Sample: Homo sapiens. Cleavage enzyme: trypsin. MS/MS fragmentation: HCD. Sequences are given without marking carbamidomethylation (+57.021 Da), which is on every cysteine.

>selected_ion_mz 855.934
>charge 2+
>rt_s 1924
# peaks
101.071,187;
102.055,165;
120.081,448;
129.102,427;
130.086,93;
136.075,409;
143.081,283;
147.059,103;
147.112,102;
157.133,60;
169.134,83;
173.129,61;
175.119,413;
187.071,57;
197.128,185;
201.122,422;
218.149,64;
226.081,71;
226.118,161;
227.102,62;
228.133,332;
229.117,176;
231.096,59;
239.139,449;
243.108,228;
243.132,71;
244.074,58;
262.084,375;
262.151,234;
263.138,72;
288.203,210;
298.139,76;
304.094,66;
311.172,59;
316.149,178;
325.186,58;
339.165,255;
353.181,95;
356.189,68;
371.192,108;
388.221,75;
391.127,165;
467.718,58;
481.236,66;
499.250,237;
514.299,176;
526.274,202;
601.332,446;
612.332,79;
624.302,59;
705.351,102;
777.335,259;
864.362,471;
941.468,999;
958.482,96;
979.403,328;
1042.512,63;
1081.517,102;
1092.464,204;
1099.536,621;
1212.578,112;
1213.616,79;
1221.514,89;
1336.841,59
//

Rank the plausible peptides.
[Acetyl]-TLNQLGTPQDSPELR (confidence 99%)

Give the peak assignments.
175.119: y(1) +R; 288.203: y(2) +L; 514.299: y(4) +PE; 601.332: y(5) +S; 941.468: y(8) +PQD; 1042.512: y(9) +T; 1099.536: y(10) +G; 371.192: b(3) +[Acetyl]-TLN; 499.250: b(4) +Q; 612.332: b(5) +L; 1081.517: y(10)-H2O; 239.139: b(2)-H2O; 353.181: b(3)-H2O; 481.236: b(4)-H2O; 101.071: imm(Q); 102.055: imm(E)

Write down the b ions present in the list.
b3, b4 and b5.

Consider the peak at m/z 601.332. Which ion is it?
The peak at m/z 601.332 is assigned to y(5), which represents the last 5 residues (SPELR), charge 1+.

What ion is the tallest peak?
mz=941.468; ion=y(8); description=the last 8 residues (PQDSPELR), charge 1+

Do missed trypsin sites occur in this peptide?
Missed sites: 0.